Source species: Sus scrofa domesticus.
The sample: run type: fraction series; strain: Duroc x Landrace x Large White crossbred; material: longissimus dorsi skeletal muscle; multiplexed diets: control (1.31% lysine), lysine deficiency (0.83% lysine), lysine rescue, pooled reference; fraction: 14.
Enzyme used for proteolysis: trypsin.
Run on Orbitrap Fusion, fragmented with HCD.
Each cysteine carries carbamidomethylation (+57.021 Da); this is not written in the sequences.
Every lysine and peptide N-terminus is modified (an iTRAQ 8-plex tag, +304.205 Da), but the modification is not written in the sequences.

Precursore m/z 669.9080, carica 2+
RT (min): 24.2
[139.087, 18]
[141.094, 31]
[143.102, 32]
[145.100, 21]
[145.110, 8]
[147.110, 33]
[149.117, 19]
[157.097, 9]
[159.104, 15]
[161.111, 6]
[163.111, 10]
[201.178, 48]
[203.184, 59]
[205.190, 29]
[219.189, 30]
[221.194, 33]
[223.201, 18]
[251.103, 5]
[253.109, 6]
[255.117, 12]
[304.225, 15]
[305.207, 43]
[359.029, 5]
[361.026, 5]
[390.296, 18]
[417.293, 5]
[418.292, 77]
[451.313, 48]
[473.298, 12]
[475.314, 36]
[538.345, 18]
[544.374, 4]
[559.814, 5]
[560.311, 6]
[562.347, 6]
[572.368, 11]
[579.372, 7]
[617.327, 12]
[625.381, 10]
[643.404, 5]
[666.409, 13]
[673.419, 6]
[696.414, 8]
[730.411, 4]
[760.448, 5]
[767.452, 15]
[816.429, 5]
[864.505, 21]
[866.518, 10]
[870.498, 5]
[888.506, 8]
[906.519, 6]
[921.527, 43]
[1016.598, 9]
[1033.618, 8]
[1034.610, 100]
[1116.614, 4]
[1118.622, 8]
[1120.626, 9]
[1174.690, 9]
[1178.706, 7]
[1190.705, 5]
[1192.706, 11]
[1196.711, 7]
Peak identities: 390.30 a1, 418.29 b1, 451.31 y1, 475.31 b2, 544.37 a3, 562.35 y2-17, 572.37 b3, 579.37 y2, 666.41 y3, 673.42 b4, 760.45 b5, 767.45 y4, 864.51 y5, 870.50 b6-18, 888.51 b6, 921.53 y6
Candidate: LGPTSQK (almost certain)
Calculated mass: 1337.8128 Da | Bond coverage: 6 of 6 | Order not fixed by the main ion series: none